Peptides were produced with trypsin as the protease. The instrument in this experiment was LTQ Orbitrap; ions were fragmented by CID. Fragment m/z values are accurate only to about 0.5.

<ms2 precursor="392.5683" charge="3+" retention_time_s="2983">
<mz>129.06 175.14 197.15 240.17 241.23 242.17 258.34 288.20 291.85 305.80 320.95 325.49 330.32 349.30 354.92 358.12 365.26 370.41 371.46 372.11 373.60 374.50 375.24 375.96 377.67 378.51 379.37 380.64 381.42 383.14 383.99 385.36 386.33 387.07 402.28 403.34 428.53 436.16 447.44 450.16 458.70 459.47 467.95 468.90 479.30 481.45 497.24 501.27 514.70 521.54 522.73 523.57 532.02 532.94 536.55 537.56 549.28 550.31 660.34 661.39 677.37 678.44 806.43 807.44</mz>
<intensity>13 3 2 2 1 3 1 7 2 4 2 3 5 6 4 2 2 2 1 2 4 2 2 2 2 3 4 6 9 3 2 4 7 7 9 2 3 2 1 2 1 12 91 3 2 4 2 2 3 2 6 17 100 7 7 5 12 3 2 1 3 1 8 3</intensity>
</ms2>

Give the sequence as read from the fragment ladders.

For the precursor at m/z 392.5683 in charge state 3+, the neutral mass is 1174.683 Da.

Series: y; read from: C-terminus; start: water plus a proton (19.018):
y1 175.14: +156.12 = R
y2 288.20: +113.06 = L/I
y3 402.28: +114.08 = N
y4 549.28: +147.00 = F
y5 677.37: +128.09 = K/Q
y6 806.43: +129.06 = E
From the final y ion to the full peptide (MH+): 369.26 = an unresolved gap

Reading the b ions from the N-terminus, with a proton (1.007) as the start:
b2 242.17: +241.16 = a gap that could be K/Q + L/I
b3 370.41: +128.24 = K/Q

What the steps support is [gap 241.16](K/Q)E(K/Q)FNLR; they leave the rest open. L = Leu or Ile.

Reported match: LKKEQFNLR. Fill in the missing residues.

- LK: calculated 241.179, observed 241.16
Total: 1174.682 Da calculated, 1174.683 Da from the precursor.

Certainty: firm, 99%
Ions assigned: [(532.02, "y8^2"), (467.95, "y7^2"), (549.28, "y4"), (402.28, "y3"), (806.43, "y6"), (288.20, "y2"), (677.37, "y5"), (175.14, "y1"), (242.17, "b2"), (807.44, "y6 13C"), (550.31, "y4 13C"), (370.41, "b3"), (501.27, "b8^2"), (403.34, "y3 13C"), (678.44, "y5 13C")]